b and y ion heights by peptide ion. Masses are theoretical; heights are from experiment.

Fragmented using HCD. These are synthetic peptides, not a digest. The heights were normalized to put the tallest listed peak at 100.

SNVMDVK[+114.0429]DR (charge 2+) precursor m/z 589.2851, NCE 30
175.119 22 y1
202.082 97 b2
290.146 13 y2
301.151 34 b3
432.191 2 b4
439.213 17 y6²⁺
488.748 3 y7²⁺
532.284 21 y3
631.352 28 y4
746.379 71 y5
877.420 100 y6
976.488 33 y7

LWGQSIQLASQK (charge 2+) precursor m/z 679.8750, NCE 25
147.113 5 y1
275.171 1 y2
300.171 40 b2
357.192 4 b3
362.203 12 y3
433.241 10 y4
485.251 5 b4
530.293 2 y10²⁺
546.325 7 y5
572.283 3 b5
623.333 24 y11²⁺
674.383 14 y6
685.367 2 b6
787.467 10 y7
813.425 3 b7
874.499 28 y8
926.509 1 b8
997.547 3 b9
1002.558 8 y9
1059.579 100 y10
1245.659 3 y11

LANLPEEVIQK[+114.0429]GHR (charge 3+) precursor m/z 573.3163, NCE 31
175.119 6 y1
185.128 16 b2
299.171 23 b3
312.178 3 y2
369.199 7 y3
370.202 2 y5²⁺
412.255 3 b4
540.799 4 y8²⁺
605.320 5 y9²⁺
611.337 8 y4
653.847 100 y10²⁺
710.389 13 y11²⁺
739.396 11 y5
767.393 16 b7
802.929 15 y13²⁺
852.480 11 y6
951.548 5 y7
1080.591 5 y8
1209.633 3 y9
1306.686 7 y10

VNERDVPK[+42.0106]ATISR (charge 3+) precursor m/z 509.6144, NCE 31
175.119 11 y1
214.119 2 b2
262.151 9 y2
307.648 4 b5²⁺
375.235 16 y3
407.743 93 y7²⁺
476.283 45 y4
490.762 8 b8²⁺
547.320 100 y5
592.841 4 y10²⁺
614.289 50 b5
657.362 31 y11²⁺
713.358 67 b6
714.384 78 y12²⁺
717.425 34 y6
814.478 29 y7
980.516 9 b8
1051.553 2 b9

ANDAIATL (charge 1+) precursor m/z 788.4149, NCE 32
186.087 12 b2
233.150 10 y2
301.114 98 b3
304.187 2 y3
372.151 100 b4
417.271 1 y4
485.235 21 b5
556.273 4 b6
657.320 2 b7

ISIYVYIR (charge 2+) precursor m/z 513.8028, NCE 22
175.119 4 y1
201.123 45 b2
288.203 4 y2
314.207 9 b3
357.203 1 y5²⁺
413.745 26 y6²⁺
451.266 23 y3
457.261 2 y7²⁺
477.271 5 b4
550.335 45 y4
576.339 3 b5
713.398 100 y5
826.482 65 y6
913.514 56 y7

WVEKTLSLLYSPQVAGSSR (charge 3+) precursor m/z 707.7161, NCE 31
136.073 47 Y immonium
175.119 9 y1
262.151 2 y2
286.155 4 b2
349.183 2 y3
401.214 62 y8²⁺
406.204 22 y4
415.198 4 b3
444.730 11 y9²⁺
477.242 40 y5
479.274 4 b8²⁺
535.816 4 b9²⁺
543.293 2 b4
576.310 39 y6
582.804 2 y11²⁺
644.340 4 b5
704.369 23 y7
739.404 2 y14²⁺
757.424 5 b6
801.421 100 y8
844.456 7 b7
888.453 45 y9
918.497 3 y17²⁺
930.499 2 b17²⁺
957.540 22 b8
1051.517 26 y10
1070.625 16 b9
1164.601 3 y11
1233.688 3 b10
1320.720 3 b11
1364.717 2 y13

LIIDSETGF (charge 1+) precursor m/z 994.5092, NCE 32
166.086 12 y1
223.108 11 y2
227.175 100 b2
324.155 21 y3
340.259 10 b3
455.286 17 b4
542.318 8 b5
671.361 3 b6
768.341 2 y7
772.409 1 b7

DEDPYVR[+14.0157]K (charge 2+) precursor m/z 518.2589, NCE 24
147.113 3 y1
245.077 39 b2
317.230 7 y2
338.711 90 y5²⁺
360.104 47 b3
396.224 56 y6²⁺
416.298 4 y3
457.157 2 b4
460.745 30 y7²⁺
579.361 8 y4
620.220 1 b5
676.414 100 y5
719.288 2 b6
791.441 28 y6
889.405 4 b7